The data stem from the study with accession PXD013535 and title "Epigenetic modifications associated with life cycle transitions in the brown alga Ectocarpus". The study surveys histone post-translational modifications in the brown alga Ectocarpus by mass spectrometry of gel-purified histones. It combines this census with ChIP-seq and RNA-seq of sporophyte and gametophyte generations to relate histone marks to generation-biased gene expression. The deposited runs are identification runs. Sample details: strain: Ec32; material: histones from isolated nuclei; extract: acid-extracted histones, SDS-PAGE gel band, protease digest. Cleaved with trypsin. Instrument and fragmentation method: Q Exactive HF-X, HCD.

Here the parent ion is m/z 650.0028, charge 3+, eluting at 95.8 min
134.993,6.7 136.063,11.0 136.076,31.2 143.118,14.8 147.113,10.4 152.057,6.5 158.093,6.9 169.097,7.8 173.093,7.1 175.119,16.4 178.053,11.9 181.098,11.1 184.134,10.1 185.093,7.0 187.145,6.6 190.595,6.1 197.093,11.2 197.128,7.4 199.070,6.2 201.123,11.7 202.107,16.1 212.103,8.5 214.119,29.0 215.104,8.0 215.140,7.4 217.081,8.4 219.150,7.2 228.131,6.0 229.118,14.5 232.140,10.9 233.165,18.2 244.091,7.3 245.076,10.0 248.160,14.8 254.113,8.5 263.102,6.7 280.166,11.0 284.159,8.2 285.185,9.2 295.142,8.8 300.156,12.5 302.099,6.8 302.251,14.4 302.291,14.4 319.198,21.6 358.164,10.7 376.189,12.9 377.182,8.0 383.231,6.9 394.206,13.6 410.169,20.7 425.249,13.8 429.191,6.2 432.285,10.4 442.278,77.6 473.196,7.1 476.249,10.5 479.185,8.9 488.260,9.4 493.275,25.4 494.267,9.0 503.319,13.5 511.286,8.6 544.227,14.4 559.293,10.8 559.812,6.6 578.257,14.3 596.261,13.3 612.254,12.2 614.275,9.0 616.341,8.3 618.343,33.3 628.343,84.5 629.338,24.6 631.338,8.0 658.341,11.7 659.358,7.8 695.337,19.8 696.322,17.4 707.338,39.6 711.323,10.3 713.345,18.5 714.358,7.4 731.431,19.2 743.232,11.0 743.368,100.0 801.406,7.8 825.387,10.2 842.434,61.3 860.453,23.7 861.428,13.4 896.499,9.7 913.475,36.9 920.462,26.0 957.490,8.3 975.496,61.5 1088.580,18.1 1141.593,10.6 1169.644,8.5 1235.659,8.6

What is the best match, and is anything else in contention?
{"ENSPSVVFIDEIDAIATK": "confident"}

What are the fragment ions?
147.11: y1 | 248.16: y2 | 319.20: y3 | 432.29: y4 | 503.32: y5 | 618.34: y6 | 731.43: y7 | 975.50: y9 | 488.26: y9++ | 1088.58: y10 | 1235.66: y11 | 244.09: b2 | 614.28: b6 | 713.35: b7 | 957.49: y9-H2O | 659.36: y12-NH3++ | 410.17: b4-H2O | 596.26: b6-H2O | 695.34: b7-H2O | 696.32: b7-NH3 | 284.16: internal-PSV | 300.16: internal-IDA | 376.19: internal-FID | 383.23: internal-PSVV

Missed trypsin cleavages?
It has none.

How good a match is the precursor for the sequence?
The calculated m/z equals 650.0018; accordingly, the error equals +1.5 ppm.